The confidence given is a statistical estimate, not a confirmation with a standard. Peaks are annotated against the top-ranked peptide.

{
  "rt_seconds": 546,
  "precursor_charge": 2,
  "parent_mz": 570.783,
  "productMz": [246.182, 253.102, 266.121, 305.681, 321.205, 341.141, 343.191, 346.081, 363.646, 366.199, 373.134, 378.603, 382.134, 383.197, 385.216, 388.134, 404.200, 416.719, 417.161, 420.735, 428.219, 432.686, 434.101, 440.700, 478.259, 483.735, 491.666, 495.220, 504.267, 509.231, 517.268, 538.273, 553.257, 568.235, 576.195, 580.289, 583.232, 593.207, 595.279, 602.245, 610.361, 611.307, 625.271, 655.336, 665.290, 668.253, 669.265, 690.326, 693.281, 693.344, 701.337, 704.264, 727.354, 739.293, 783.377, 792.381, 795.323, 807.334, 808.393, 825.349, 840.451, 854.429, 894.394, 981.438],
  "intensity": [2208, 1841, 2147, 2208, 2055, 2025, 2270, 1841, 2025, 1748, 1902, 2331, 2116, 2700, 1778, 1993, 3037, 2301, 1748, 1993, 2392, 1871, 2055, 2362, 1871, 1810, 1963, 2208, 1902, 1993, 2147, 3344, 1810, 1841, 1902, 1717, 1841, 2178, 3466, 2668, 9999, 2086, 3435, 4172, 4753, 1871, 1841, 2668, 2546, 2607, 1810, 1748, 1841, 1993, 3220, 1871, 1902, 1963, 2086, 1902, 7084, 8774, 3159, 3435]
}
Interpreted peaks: 246.182 is y2, 610.361 is y5, 417.161 is b4, 668.253 is b6
Best candidate: ASEENHINVK
Conf.: 90%
Monoisotopic mass: 1139.5571 Da
Neutral mass: 1139.551 Da

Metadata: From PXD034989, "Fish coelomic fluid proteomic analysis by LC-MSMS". Protease for the digest: trypsin. Instrument for these spectra: timsTOF Pro.